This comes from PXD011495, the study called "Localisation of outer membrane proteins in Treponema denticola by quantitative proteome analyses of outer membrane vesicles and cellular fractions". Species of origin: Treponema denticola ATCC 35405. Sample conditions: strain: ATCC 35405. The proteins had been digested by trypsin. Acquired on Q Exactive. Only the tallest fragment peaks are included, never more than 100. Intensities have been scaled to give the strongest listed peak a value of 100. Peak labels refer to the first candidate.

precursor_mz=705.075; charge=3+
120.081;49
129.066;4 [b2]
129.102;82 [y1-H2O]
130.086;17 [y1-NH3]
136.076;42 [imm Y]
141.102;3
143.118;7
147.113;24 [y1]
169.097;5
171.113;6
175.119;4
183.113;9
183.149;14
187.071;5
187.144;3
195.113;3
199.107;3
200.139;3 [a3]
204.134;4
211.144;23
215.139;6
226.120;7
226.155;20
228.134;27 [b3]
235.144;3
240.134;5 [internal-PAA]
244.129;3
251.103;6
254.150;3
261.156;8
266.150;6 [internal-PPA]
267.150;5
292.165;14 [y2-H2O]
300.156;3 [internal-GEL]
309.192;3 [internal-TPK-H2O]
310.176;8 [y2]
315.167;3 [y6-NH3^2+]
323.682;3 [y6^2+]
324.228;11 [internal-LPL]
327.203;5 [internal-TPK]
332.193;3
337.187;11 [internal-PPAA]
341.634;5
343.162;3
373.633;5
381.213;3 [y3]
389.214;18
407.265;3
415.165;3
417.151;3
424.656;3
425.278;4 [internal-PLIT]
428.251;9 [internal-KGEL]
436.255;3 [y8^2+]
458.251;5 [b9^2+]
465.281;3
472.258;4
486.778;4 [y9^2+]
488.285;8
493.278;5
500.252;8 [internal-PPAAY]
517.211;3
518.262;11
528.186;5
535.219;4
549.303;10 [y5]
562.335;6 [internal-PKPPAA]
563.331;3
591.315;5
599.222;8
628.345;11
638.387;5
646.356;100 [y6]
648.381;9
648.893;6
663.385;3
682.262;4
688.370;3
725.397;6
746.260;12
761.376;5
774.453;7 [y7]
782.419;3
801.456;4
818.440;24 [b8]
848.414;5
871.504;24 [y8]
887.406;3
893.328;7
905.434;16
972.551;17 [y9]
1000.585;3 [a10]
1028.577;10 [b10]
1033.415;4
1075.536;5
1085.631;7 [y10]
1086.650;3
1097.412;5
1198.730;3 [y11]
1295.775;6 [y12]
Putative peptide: GAVYKGELPLITPKPPAAYK
ID confidence: 0.99
Chemical formula: C101H161N23O26
Matched intensity: 56%
Bonds covered: 13 of 19
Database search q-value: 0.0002
Protein's organism: Treponema denticola
Residues whose order the peaks leave open: G1-A2, Y4-L8, P16-A17
Apparently also in the isolation window: DM(+15.99)HQAM(+15.99)FFGLGSDGTVGANK/3 at m/z 705.65, with 261.156 is y2, 332.193 is y3, 389.214 is y4, 488.285 is y5, 528.186 is b4, 599.222 is b5, 746.260 is b6, 761.376 is y8, 848.414 is y9, 893.328 is b7, 905.434 is y10, 1075.536 is y12, 1097.412 is b9